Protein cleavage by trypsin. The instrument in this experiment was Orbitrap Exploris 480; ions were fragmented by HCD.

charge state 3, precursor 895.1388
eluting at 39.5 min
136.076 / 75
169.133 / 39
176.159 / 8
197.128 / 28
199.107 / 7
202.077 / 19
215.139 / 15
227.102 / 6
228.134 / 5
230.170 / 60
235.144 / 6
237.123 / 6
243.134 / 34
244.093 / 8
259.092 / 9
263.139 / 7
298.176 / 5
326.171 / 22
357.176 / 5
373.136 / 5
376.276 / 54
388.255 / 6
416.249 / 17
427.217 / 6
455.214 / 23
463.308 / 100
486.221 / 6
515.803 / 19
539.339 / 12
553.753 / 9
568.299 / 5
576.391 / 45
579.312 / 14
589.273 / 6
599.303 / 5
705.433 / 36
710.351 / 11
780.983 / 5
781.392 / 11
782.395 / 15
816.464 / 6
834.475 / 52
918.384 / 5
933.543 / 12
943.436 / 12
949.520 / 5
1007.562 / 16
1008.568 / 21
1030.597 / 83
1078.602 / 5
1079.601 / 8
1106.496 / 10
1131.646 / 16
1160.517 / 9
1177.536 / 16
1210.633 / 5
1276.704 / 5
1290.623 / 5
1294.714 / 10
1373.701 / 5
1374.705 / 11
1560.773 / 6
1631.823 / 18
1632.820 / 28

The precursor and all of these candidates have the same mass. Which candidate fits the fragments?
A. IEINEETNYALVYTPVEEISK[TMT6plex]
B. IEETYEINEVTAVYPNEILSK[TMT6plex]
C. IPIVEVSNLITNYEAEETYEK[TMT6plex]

Option A, IEINEETNYALVYTPVEEISK[TMT6plex]. Tally of matched b and y ions: 16 for A, 4 for B and 1 for C.

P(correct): 0.99
Labelled peaks: 136.076 imm(Y) | 169.133 PV-CO internal | 197.128 PV internal | 199.107 TP internal | 215.139 a2+ | 228.134 IN internal | 230.170 intact tag | 235.144 VY-CO internal | 243.134 b2+ | 244.093 NE internal | 259.092 EE internal | 263.139 VY internal | 298.176 TPV internal | 326.171 PVE internal | 357.176 EIN internal | 373.136 NEE internal | 376.276 y1+ | 427.217 TPVE internal | 455.214 PVEE internal | 463.308 y2+ | 486.221 EINE internal | 515.803 y7++ | 568.299 PVEEI internal | 576.391 y3+ | 599.303 b5+ | 705.433 y4+ | 816.464 y5-H2O+ | 834.475 y5+ | 933.543 y6+ | 943.436 b8+ | 1030.597 y7+ | 1106.496 b9+ | 1131.646 y8+ | 1160.517 b10-NH3+ | 1177.536 b10+ | 1276.704 y9-H2O+ | 1290.623 b11+ | 1294.714 y9+